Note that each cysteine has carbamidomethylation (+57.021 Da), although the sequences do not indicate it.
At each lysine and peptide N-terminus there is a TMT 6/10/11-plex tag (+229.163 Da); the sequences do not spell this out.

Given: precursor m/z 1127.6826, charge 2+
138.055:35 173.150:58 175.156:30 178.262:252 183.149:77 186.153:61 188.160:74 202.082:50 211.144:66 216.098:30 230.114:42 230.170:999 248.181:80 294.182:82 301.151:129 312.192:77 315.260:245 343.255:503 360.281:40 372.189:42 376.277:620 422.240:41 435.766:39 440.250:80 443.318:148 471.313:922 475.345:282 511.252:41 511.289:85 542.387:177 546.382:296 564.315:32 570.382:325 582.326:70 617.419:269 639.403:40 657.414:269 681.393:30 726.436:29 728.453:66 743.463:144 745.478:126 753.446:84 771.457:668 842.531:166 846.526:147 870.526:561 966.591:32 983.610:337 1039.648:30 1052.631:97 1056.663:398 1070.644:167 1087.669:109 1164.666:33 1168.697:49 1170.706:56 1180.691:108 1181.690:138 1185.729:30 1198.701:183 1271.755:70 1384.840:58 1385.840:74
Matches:
1. LQVSNVLSQPLTQAAVK: 99%
Theoretical neutral mass: 2253.3462 Da; Error: +2.0 ppm; Explained intensity: 90%; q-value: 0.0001; Source protein: Dolichyl-diphosphooligosaccharide--protein glycosyltransferase subunit 2 (Rpn2, A0A9J7G620); Location: 290-306; Measured neutral mass: 2253.351 Da; Order not fixed by the main ion series: P10-L11
Labelled peaks:
138.055 35 ?
173.150 58 ?
175.156 30 ?
178.262 252 ?
183.149 77 int(PL-CO)
186.153 61 ?
188.160 74 ?
202.082 50 int(SN)
211.144 66 int(PL)
216.098 30 int(SQ)
230.114 42 int(TQ)
230.170 999 intact tag
248.181 80 ?
294.182 82 int(PLT-H2O)
301.151 129 int(VSN)
312.192 77 int(PLT)
315.260 245 a1+
343.255 503 b1+
360.281 40 ?
372.189 42 int(TQAA)
376.277 620 y1+
422.240 41 ?
435.766 39 ?
440.250 80 int(QPLT)
443.318 148 a2+
471.313 922 b2+
475.345 282 y2+
511.252 41 ?
511.289 85 int(PLTQA)
542.387 177 a3+
546.382 296 y3+
564.315 32 ?
570.382 325 b3+
582.326 70 int(PLTQAA)
617.419 269 y4+
639.403 40 b4-H2O+
657.414 269 b4+
681.393 30 ?
726.436 29 ?
728.453 66 y5-NH3+
743.463 144 a5+
745.478 126 y5+
753.446 84 b5-H2O+
771.457 668 b5+
842.531 166 a6+
846.526 147 y6+
870.526 561 b6+
966.591 32 b7-NH3+
983.610 337 b7+
1039.648 30 ?
1052.631 97 b8-H2O+
1056.663 398 y8+
1070.644 167 b8+
1087.669 109 ?
1164.666 33 ?
1168.697 49 ?
1170.706 56 a9+
1180.691 108 b9-H2O+
1181.690 138 b9-H2O+ isotope
1185.729 30 ?
1198.701 183 b9+
1271.755 70 y10+
1384.840 58 y11+
1385.840 74 y11+ isotope

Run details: The sample analysed here came from Cricetulus griseus. Experimental condition: tmt channels: CHO-K1-IgG cells, CHL-YN-IgG cells, lung tissue (triplicates); fraction: 24. The digestion used trypsin. Acquired on Orbitrap Fusion Lumos with HCD.